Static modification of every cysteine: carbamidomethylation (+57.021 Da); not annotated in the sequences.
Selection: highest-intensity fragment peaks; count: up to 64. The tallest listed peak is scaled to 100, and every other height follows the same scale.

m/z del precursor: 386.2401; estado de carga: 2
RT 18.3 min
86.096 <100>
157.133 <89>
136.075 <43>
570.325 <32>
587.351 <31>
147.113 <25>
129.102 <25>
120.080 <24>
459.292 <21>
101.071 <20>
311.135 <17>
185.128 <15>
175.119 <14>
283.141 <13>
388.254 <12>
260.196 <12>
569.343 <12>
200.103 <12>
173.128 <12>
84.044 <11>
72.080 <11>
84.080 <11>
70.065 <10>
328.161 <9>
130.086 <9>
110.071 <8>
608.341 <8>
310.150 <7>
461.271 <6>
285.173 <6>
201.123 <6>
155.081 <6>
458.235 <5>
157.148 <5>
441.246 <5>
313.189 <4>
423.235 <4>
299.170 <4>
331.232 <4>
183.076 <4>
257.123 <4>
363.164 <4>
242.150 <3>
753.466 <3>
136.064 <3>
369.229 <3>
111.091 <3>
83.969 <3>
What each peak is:
84.044,immonium Q-NH3
84.080,immonium K-NH3
86.096,immonium L/I
101.071,immonium Q
129.102,y1-H2O
130.086,y1-NH3
147.113,y1
157.133,a2
185.128,b2
200.103,QA internal
242.150,LQ internal
257.123,QAG internal
260.196,y2
313.189,b3
328.161,QAGA internal
331.232,y3
388.254,y4
423.235,b5-H2O
441.246,b5
459.292,y5
570.325,y6-NH3
587.351,y6
608.341,b7-NH3
Best match: ALQAGALK, 0.99
Modifications: none
Chemical formula: C34H62N10O10
Calculated mass: 770.4650 Da
Cleavages seen: 6 of 7
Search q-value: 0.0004
Organism: Toxoplasma gondii
Precursor neutral mass: 770.466 Da
Order not fixed by the main ion series: A1-L2

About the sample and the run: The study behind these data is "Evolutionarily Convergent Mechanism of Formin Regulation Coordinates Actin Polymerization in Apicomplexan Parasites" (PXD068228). Organism(s): Toxoplasma gondii ME49. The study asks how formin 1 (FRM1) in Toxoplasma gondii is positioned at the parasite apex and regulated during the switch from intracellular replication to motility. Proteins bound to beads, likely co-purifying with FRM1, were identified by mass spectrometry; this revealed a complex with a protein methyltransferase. Experimental condition: strain: ME49; extract: in-gel tryptic digest. Protein cleavage by trypsin. Acquired on Orbitrap Eclipse.